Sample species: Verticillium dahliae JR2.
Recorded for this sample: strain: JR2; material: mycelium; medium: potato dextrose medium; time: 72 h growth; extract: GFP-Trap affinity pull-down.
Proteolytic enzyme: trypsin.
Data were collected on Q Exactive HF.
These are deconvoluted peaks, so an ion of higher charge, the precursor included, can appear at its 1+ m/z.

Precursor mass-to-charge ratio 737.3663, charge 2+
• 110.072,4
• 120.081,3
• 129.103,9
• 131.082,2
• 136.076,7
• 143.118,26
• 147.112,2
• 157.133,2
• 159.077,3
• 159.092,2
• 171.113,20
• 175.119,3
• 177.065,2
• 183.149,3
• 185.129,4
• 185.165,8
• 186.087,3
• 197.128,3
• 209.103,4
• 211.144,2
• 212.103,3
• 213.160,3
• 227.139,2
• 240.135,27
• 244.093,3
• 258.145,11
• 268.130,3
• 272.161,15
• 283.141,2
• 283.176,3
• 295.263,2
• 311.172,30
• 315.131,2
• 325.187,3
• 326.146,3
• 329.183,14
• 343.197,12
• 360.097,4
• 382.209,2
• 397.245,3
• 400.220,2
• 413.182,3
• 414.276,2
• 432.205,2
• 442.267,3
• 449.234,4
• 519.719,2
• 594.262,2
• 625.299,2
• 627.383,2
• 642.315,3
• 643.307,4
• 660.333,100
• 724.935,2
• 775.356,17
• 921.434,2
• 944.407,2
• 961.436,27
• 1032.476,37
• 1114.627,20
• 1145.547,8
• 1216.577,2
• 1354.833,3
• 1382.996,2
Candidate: AVSAIAWDPNNSTK [highly likely, 90%]
Mods: none; Calculated mass: 1472.7260 Da; Explained intensity: 77%; Cleavages seen: 9 of 13; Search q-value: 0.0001; Order taken from the database: A1-V2, P9-N10, N11-T13
Labelled peaks: y1-18 at 129.103; int SA-28 at 131.082; a2 at 143.118; y1 at 147.112; int AI-28 at 157.133; int SA at 159.077; Imm-W at 159.092; b2 at 171.113; int AI at 185.129; int PN at 212.103; b3-18 at 240.135; b3 at 258.145; int SAI at 272.161; b4-18 at 311.172; int PNN at 326.146; b4 at 329.183; int SAIA at 343.197; y4-17 at 432.205; b5 at 442.267; y4 at 449.234; y6-18 at 642.315; y6-17 at 643.307; y6 at 660.333; y7 at 775.356; y8-17 at 944.407; y8 at 961.436; y9 at 1032.476; y10 at 1145.547; y11 at 1216.577